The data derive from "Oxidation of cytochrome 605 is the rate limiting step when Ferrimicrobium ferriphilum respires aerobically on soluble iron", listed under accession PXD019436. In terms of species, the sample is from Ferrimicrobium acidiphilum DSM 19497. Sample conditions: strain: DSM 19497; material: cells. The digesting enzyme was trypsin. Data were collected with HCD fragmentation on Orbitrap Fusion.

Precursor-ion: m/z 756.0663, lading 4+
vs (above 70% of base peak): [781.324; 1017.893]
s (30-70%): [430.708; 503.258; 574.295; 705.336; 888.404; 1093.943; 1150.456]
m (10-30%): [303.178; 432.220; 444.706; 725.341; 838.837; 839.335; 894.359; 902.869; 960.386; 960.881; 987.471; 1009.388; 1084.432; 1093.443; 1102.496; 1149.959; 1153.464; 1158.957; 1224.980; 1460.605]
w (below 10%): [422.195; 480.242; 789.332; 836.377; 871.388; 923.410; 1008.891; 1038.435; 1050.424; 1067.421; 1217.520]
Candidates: {"VTIHC[+57.0215]NYVDDQDPSSHDDSMMAAEQR": 0.99}
Molecular formula: C121H185N37O48S3
Calculated mass: 3020.2335 Da
Precursor mass error: +0.9 ppm
Matched intensity: 90%
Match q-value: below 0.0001
Taxon: Ferrimicrobium acidiphilum
Measured neutral mass: 3020.236 Da
Order taken from the database: V1-N6, P13-H16, Q25-R26
Marked peaks: 781.324 [y14²⁺] | 1017.893 [y18²⁺] | 574.295 [y5] | 888.404 [b7] | 503.258 [y4] | 705.336 [y6] | 1093.943 [b19²⁺ isotope] | 1150.456 [b20-NH3²⁺] | 987.471 [b8] | 839.335 [y15²⁺ isotope] | 1093.443 [b19²⁺] | 1009.388 [y18-NH3²⁺] | 1158.957 [b20²⁺] | 838.837 [y15²⁺] | 432.220 [y3] | 1084.432 [b19-H2O²⁺] | 960.881 [y17²⁺ isotope] | 894.359 [y16-NH3²⁺] | 725.341 [b6] | 303.178 [y2] | 1153.464 [y10] | 1102.496 [b9] | 444.706 [b7²⁺] | 960.386 [y17²⁺] | 902.869 [y16²⁺] | 1460.605 [b12] | 1149.959 [b20-H2O²⁺] | 1008.891 [y18-H2O²⁺] | 1217.520 [b10] | 1067.421 [y19²⁺] | 923.410 [y8] | 1038.435 [y9] | 836.377 [y7]